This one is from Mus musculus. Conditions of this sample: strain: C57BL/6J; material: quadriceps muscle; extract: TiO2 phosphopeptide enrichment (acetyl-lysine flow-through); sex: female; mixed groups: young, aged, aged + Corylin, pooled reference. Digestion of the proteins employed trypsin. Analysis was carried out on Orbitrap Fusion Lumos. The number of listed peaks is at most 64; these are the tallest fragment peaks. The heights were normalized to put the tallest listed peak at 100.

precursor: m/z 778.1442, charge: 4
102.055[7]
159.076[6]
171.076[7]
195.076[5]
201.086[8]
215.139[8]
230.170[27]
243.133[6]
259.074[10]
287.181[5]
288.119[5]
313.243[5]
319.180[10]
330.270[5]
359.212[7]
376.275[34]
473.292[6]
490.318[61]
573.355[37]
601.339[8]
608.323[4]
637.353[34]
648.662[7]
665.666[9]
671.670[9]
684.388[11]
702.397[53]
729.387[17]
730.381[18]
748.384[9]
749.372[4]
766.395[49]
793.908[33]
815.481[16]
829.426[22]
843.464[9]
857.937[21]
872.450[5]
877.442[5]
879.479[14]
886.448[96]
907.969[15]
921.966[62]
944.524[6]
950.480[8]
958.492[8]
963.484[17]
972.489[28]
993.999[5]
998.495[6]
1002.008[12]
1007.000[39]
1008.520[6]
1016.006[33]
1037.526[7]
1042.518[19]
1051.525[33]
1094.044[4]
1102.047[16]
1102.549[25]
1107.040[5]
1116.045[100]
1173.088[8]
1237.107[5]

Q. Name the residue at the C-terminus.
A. K, lysine.

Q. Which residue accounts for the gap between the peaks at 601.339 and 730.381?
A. Gap: 129.042 | Match: glutamate (E) | Residue mass: 129.043

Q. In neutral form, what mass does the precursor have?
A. With 1.00728 as the proton mass, (m/z − 1.00728) × 4 = 3108.548 Da.

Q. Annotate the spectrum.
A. 376.275 y1 +K(+229.16), 490.318 y2 +N, 637.353 y3 +M(+15.99), 319.180 y3++, 766.395 y4 +E, 879.479 y5 +I, 1008.520 y6 +Q(+0.98), 359.212 b1 +(+229.16)-E, 601.339 b3 +LE, 730.381 b4 +E, 843.464 b5 +I, 608.323 b8++ +SER, 729.387 b10++ +LE, 793.908 b11++ +E, 829.426 b12++ +A, 857.937 b13++ +G, 886.448 b14++ +G, 921.966 b15++ +A, 972.489 b16++ +T, 1016.006 b17++ +S, 1051.525 b18++ +A, 1116.045 b19++ +Q(+0.98), 1237.107 b21++ +IE, 473.292 y2-NH3, 573.355 y3-CH4SO, 287.181 y3-CH4SO++, 702.397 y4-CH4SO, 748.384 y4-H2O, 749.372 y4-NH3, 815.481 y5-CH4SO, 944.524 y6-CH4SO, 877.442 b14-H2O++, 963.484 b16-H2O++, 1007.000 b17-H2O++, 1042.518 b18-H2O++, 1107.040 b19-H2O++, 159.076 internal SA, 201.086 internal EA, 215.139 internal LE-CO, 243.133 internal LE, 288.119 internal SAQ(+0.98), 102.055 immonium E, 230.170 tag ion

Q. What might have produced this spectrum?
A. {"(+229.16)-ELEEISERLEEAGGATSAQ(+0.98)IEM(+15.99)NK(+229.16)": "99%"}